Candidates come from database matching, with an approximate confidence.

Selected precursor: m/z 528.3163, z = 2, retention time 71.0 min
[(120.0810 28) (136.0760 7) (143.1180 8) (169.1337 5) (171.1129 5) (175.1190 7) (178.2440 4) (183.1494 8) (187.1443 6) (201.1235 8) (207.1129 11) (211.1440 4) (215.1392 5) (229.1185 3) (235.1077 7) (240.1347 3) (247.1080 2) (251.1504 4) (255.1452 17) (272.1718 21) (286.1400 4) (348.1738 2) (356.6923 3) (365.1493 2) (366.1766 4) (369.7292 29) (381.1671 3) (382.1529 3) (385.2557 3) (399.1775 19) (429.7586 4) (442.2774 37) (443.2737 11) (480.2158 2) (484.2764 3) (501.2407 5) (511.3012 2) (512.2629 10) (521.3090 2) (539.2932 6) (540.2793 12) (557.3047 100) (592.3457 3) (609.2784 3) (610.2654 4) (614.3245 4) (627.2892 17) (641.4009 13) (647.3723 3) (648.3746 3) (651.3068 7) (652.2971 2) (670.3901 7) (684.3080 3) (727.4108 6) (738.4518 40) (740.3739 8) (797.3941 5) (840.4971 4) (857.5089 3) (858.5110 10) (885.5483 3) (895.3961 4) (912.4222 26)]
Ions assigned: y7 at 641.4009 | y8 at 738.4518 | y8^2 at 369.7292 | b2 at 171.1129 | y2-NH3 at 201.1235 | a2 at 143.1180 | int PLGGPV at 521.3090 | immonium F at 120.0810
Candidates, best first:
* GLFPLGGPVAK [0.90]
Modified residues: none
Elemental formula: C51H82N12O12
Monoisotopic mass: 1054.6175 Da
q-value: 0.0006
Protein: Uncharacterized protein (Moth_1746, Q2RHP2)
Residues: 4-14
Stretches of unproven order: G1-L2, L5-K11
Apparently also in the isolation window: FNHLDLGDIDGIPR, charge 3, m/z 527.94; its peaks: y1 at 175.1190 | y2 at 272.1718 | y3 at 385.2557 | b3 at 399.1775 | y4 at 442.2774 | b4 at 512.2629 | y5 at 557.3047 | b5 at 627.2892 | y6 at 670.3901 | b6 at 740.3739 | b7 at 797.3941 | b8 at 912.4222

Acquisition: This sample is of Moorella thermoacetica ATCC 39073 origin. The sample: strain: ATCC 39073. The proteins underwent trypsin digestion. Acquired on Orbitrap Fusion Lumos with HCD.